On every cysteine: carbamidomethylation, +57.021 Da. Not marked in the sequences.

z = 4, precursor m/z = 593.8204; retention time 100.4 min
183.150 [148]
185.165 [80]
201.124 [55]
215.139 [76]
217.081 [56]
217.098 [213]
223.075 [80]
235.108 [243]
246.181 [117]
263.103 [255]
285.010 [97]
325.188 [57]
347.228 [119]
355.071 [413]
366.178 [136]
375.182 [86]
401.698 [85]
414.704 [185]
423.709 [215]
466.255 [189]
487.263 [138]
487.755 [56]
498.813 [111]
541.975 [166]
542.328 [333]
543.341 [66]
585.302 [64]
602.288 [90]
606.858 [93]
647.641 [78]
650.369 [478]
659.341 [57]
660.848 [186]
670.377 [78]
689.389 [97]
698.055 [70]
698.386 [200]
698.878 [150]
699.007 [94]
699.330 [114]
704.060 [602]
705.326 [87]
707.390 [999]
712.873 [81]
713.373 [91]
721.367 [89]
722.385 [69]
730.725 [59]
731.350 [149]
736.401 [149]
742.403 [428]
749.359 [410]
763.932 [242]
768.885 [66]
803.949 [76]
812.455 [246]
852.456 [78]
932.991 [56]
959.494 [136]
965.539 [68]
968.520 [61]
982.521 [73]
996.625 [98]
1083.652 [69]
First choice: FDTGRATPLNSESPVRTPVTVK
How sure: almost certain, 99%
Mods: none; Theoretical neutral mass: 2371.2496 Da; Bonds covered: 11 of 21; Measured neutral mass: 2371.252 Da
Assignments: internal VT at 201.124, y4-NH3^2 at 215.139, internal DT at 217.081, a2 at 235.108, y2 at 246.181, b2 at 263.103, internal PLN at 325.188, y3 at 347.228, b7-H2O^2 at 366.178, b7^2 at 375.182, b8-H2O^2 at 414.704, b8^2 at 423.709, y9^2 at 498.813, y15^3 at 541.975, y10^2 at 542.328, y12^2 at 650.369, y19^3 at 670.377, y13-H2O^2 at 698.386, y13-NH3^2 at 698.878, y20^3 at 704.060, y13^2 at 707.390, a7 at 721.367, b7-H2O at 731.350, y21^3 at 742.403, b7 at 749.359, y14^2 at 763.932, y15-NH3^2 at 803.949, y15^2 at 812.455, b9 at 959.494, y9 at 996.625, y10 at 1083.652

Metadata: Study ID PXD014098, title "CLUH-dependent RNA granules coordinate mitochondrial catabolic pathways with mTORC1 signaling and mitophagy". The sample under study is from Mus musculus. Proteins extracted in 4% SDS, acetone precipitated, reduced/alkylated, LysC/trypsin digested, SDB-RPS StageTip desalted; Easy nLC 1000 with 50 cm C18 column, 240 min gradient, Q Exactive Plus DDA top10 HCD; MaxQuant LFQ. Sample details: material: primary hepatocytes; genotype: liver-specific Cluh knockout. Proteins were subjected to digestion with trypsin. Fragmentation was done with HCD.